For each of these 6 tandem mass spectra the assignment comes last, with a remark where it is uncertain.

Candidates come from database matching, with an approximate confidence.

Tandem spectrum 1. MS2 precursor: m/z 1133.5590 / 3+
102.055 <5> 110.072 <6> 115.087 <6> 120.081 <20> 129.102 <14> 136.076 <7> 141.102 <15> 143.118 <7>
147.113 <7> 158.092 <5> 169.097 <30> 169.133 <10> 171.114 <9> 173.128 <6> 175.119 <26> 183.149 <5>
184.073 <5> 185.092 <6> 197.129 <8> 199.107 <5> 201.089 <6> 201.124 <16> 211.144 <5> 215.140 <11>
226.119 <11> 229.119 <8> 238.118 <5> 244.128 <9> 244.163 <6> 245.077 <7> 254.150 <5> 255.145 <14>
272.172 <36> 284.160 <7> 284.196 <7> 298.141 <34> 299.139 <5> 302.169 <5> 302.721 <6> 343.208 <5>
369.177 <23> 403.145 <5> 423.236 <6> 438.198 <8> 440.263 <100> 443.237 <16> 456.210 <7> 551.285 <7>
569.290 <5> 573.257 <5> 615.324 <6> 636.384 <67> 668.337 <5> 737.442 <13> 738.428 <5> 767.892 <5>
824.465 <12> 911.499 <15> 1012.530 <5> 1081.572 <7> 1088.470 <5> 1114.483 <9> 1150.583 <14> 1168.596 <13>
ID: GIITDDAFDSITSLLPAEASLSS(+79.97)TSSTPVPAPR at M+2
Confidence: 65%
Not ruled out: GIITDDAFDSITSLLPAEASLS(+79.97)STSSTPVPAPR at M+2 [15%]; GIITDDAFDSITSLLPAEASLSST(+79.97)SSTPVPAPR at M+2 [5%]; other [15%]
Too few site-determining ions to place the modification firmly.
Labelled peaks for the leading candidate: 175.119 (y1); 272.172 (y2); 343.208 (y3); 440.263 (y4); 636.384 (y6); 737.442 (y7); 824.465 (y8); 911.499 (y9); 1012.530 (y10); 171.114 (b2); 284.196 (b3); 158.092 (y1-NH3); 255.145 (y2-NH3); 423.236 (y4-NH3); 1081.572 (y11-H3PO4); 1168.596 (y12-H3PO4); 668.337 (b7-H2O); 143.118 (a2); 141.102 (internal PA-CO); 169.097 (internal PA); 169.133 (internal PV-CO); 173.128 (internal SI-CO); 183.149 (internal LP-CO); 197.129 (internal PV); 199.107 (internal TP); 201.089 (internal AE); 201.124 (internal SI); 211.144 (internal LP); 215.140 (internal IT); 284.160 (internal SIT-H2O); 298.141 (internal PAE); 302.169 (internal SIT); 369.177 (internal PAEA); 403.145 (internal TDDA); 456.210 (internal PAEAS); 569.290 (internal PAEASL); 102.055 (immonium E); 120.081 (immonium F)

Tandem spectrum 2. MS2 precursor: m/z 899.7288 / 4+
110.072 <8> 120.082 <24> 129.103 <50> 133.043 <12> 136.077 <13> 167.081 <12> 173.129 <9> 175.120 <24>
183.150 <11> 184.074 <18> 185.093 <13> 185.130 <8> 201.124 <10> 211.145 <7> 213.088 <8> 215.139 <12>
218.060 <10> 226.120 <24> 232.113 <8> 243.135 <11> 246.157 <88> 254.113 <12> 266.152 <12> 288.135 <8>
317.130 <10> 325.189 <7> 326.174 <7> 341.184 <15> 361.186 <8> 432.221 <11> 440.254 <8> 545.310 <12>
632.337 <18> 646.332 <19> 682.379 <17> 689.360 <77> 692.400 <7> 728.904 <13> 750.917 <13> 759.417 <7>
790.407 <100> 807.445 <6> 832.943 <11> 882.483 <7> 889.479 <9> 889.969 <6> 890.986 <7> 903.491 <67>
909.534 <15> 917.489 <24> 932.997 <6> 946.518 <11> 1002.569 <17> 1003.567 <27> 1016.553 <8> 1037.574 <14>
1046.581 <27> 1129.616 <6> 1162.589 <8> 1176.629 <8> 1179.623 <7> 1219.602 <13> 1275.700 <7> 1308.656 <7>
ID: KVPDKLIDPSSVSHIFQISPSVGC(+57.02)VITGSIADAR at M+2
Confidence: 98%
Labelled peaks: 175.120 (y1); 246.157 (y2); 361.186 (y3); 432.221 (y4); 545.310 (y5); 632.337 (y6); 689.360 (y7); 790.407 (y8); 903.491 (y9); 1002.569 (y10); 1162.589 (y11); 1219.602 (y12); 440.254 (b4); 909.534 (b8); 882.483 (b16(2+)); 946.518 (b17(2+)); 1046.581 (b19(2+)); 759.417 (b21(3+)); 211.145 (b2-NH3); 1037.574 (b19-H2O(2+)); 1129.616 (b21-H2O(2+)); 167.081 (internal PS-H2O); 173.129 (internal IS-CO); 185.093 (internal PS); 185.130 (internal IA); 201.124 (internal IS); 213.088 (internal PD); 215.139 (internal IT); 218.060 (internal GC(+57.02)); 317.130 (internal VGC(+57.02)); 326.174 (internal IDP); 341.184 (internal PDK); 682.379 (internal PDKLID); 110.072 (immonium H); 120.082 (immonium F); 133.043 (immonium C(cam)); 1003.567 (y10+i)

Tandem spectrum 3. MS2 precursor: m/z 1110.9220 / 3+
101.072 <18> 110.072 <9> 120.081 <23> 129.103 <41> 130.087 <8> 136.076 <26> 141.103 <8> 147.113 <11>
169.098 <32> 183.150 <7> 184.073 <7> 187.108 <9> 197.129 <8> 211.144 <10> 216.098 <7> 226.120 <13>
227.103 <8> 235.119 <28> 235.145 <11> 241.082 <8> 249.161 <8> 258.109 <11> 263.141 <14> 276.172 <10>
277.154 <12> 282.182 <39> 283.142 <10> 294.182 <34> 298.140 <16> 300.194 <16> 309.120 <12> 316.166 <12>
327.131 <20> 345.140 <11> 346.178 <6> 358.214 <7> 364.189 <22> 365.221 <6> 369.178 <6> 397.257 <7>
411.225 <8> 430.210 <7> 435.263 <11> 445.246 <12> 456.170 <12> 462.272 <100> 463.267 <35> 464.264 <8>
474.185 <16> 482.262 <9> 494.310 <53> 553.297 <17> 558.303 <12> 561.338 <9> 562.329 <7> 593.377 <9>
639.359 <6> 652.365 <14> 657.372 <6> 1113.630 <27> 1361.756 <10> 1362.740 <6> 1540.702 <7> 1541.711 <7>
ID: ESQEIGSEFHLTSLPQGFKVPEALAAVPAFK at M+3
Confidence: 90%
Labelled peaks: 147.113 (y1); 294.182 (y2); 365.221 (y3); 462.272 (y4); 561.338 (y5); 1113.630 (y11); 345.140 (b3); 474.185 (b4); 129.103 (y1-H2O); 130.087 (y1-NH3); 276.172 (y2-H2O); 277.154 (y2-NH3); 445.246 (y4-NH3); 1362.740 (y26-NH3(2+)); 327.131 (b3-H2O); 456.170 (b4-H2O); 1541.711 (b14-NH3); 283.142 (internal PQG); 298.140 (internal PEA); 316.166 (internal PAF); 411.225 (internal PEAL); 430.210 (internal PQGF); 482.262 (internal PEALA); 553.297 (internal PEALAA); 558.303 (internal PQGFK); 657.372 (internal PQGFKV); 101.072 (immonium Q); 110.072 (immonium H); 120.081 (immonium F)

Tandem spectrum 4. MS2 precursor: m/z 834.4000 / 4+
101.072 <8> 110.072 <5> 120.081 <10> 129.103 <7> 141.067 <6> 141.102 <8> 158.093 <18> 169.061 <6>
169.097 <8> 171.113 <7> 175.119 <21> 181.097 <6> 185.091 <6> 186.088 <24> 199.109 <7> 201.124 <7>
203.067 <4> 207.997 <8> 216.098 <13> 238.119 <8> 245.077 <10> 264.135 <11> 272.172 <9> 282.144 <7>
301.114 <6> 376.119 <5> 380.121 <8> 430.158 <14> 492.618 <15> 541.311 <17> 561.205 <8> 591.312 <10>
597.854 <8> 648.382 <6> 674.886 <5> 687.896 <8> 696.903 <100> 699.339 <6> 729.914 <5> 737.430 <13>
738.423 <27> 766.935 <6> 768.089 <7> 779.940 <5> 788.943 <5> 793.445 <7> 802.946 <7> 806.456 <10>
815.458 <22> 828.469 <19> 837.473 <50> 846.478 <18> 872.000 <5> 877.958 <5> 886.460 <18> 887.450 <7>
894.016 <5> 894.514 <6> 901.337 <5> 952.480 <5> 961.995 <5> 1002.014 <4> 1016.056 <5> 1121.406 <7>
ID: NADEMGDSVSDLSQLPTT(+79.97)PTISTRPGPTPLR at M+1
Confidence: 95%
Labelled peaks: 175.119 (y1); 737.430 (y7); 541.311 (y10(2+)); 597.854 (y11(2+)); 648.382 (y12(2+)); 696.903 (y13(2+)); 886.460 (y16(2+)); 591.312 (y16(3+)); 186.088 (b2); 301.114 (b3); 430.158 (b4); 561.205 (b5); 1121.406 (b11); 687.896 (y13-H2O(2+)); 738.423 (y14-H3PO4(2+)); 788.943 (y15-H3PO4(2+)); 837.473 (y16-H3PO4(2+)); 877.958 (y16-NH3(2+)); 894.016 (y17-H3PO4(2+)); 169.061 (b2-NH3); 901.337 (b9-H2O); 158.093 (a2); 171.113 (internal PT-CO); 181.097 (internal PT-H2O); 199.109 (internal PT); 201.124 (internal LS); 203.067 (internal DS); 216.098 (internal SQ); 245.077 (internal DE); 376.119 (internal DEM); 380.121 (internal PTT(+79.97)); 101.072 (immonium Q); 894.514 (y17-H3PO4(2+)+i)

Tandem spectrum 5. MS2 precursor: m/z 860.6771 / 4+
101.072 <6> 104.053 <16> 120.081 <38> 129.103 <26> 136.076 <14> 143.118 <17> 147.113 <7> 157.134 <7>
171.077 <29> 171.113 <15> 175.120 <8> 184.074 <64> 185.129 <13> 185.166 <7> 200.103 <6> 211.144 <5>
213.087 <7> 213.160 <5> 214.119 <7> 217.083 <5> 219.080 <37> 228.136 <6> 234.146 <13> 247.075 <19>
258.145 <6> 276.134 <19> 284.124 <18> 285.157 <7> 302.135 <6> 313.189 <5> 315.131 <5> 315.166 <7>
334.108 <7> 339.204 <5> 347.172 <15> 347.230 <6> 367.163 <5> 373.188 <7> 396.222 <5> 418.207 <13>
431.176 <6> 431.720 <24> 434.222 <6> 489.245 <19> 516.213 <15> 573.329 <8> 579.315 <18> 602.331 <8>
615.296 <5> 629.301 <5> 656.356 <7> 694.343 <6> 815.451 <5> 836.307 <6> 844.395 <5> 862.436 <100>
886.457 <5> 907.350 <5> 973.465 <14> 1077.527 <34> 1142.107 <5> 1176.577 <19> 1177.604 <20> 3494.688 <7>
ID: DMSDSAQTAVNLGSGLIAGFAAAIVSQPADTMLSK at M+2
Confidence: 55%
Not ruled out: DMSDSAQTAVN(+0.98)LGSGLIAGFAAAIVSQPADTMLSK at M+1 [35%]
Deamidation and a 13C precursor both add about 1 Da.
Labelled peaks for the leading candidate: 147.113 (y1); 234.146 (y2); 347.230 (y3); 579.315 (y5); 694.343 (y6); 862.436 (y8); 431.720 (y8(2+)); 1077.527 (y10); 1176.577 (y11); 247.075 (b2); 334.108 (b3); 836.307 (b8); 907.350 (b9); 129.103 (y1-H2O); 973.465 (y9-NH3); 219.080 (a2); 143.118 (internal AV-CO); 157.134 (internal IA-CO); 171.113 (internal AV); 185.129 (internal IA); 185.166 (internal IV-CO); 200.103 (internal AQ); 213.160 (internal IV); 214.119 (internal VN); 217.083 (internal DT); 228.136 (internal NL); 258.145 (internal LGS); 276.134 (internal AGF); 284.124 (internal PAD); 285.157 (internal AVN); 315.166 (internal VSQ); 347.172 (internal AGFA); 516.213 (internal PADTM); 629.301 (internal PADTML); 101.072 (immonium Q); 104.053 (immonium M); 120.081 (immonium F)

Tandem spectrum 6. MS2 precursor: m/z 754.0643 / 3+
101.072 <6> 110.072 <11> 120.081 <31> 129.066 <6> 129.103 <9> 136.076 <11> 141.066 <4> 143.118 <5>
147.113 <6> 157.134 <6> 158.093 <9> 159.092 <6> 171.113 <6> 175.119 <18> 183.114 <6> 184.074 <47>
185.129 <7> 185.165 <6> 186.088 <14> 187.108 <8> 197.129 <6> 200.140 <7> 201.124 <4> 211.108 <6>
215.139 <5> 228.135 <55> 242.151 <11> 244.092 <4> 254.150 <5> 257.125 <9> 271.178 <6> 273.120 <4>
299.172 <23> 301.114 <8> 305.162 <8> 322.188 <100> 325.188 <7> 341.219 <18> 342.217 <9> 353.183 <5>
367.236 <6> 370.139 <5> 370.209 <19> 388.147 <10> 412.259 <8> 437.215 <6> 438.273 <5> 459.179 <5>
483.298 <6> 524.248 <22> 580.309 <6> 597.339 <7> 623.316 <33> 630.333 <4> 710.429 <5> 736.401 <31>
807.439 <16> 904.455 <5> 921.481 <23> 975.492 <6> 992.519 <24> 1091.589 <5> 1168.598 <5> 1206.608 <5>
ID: INLAAGGLASGGADVANALVSDFR at M+1
Confidence: 99%
Labelled peaks: 175.119 (y1); 322.188 (y2); 437.215 (y3); 524.248 (y4); 623.316 (y5); 736.401 (y6); 807.439 (y7); 921.481 (y8); 992.519 (y9); 1091.589 (y10); 1206.608 (y11); 228.135 (b2); 341.219 (b3); 412.259 (b4); 483.298 (b5); 597.339 (b7); 1168.598 (b14); 158.093 (y1-NH3); 305.162 (y2-NH3); 904.455 (y8-NH3); 975.492 (y9-NH3); 211.108 (b2-NH3); 580.309 (b7-NH3); 200.140 (a2); 101.072 (internal AG-CO); 129.066 (internal AG); 143.118 (internal GL-CO); 157.134 (internal LA-CO); 171.113 (internal GL); 185.129 (internal LA); 186.088 (internal AN); 187.108 (internal VS); 242.151 (internal GLA); 244.092 (internal GAD); 257.125 (internal ANA); 273.120 (internal ASGG); 299.172 (internal NLA); 301.114 (internal GGAD); 370.209 (internal NLAA); 120.081 (immonium F)

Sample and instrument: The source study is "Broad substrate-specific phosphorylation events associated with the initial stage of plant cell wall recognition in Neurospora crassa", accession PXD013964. The sample was obtained from Neurospora crassa. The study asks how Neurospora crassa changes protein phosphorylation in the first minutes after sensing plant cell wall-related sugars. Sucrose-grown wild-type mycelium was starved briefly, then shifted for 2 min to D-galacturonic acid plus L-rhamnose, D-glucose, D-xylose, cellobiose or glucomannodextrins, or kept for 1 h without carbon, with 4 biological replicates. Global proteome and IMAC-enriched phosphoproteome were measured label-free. Enzymatic digestion was performed using trypsin. Instrument: Q Exactive.